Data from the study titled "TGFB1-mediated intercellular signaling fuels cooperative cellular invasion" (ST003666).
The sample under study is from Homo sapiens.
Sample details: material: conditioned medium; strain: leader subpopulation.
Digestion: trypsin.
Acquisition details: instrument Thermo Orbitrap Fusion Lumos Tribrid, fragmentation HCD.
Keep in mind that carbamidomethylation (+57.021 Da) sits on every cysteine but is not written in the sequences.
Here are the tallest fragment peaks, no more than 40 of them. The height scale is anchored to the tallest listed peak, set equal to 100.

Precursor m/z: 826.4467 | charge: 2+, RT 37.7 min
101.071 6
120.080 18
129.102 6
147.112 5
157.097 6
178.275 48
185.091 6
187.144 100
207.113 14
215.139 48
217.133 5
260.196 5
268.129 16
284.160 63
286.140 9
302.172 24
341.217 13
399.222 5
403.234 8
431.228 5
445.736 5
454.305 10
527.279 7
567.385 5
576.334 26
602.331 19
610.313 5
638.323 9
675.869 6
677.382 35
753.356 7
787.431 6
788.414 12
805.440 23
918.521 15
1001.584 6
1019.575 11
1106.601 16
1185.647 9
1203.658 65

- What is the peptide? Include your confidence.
  TLSFPSTLQTGTGTLK
Reliability: firm, 99%
Runners-up: none

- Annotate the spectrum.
  Imm-Q 101.071
Imm-F 120.080
y1-H2O 129.102
y1 147.112
int PS-CO 157.097
int PS 185.091
a2 187.144
b2 215.139
y2 260.196
int PST-H2O 268.129
b3-H2O 284.160
int PST 286.140
b3 302.172
int PSTL 399.222
b4-H2O 431.228
int PSTLQ 527.279
y6 576.334
y12^2+ 602.331
y13^2+ 675.869
y7 677.382
y8-H2O 787.431
y8-NH3 788.414
y8 805.440
y9 918.521
y10 1019.575
y11 1106.601
y12-H2O 1185.647
y12 1203.658

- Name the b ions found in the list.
  b2 and b3.

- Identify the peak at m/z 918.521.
  The peak at m/z 918.521 is the ion y9, which here means the last 9 residues (LQTGTGTLK), charge 1+.

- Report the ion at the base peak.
  The peak at m/z 187.144 is assigned to a2, which represents the first 2 residues (TL), charge 1+, minus CO.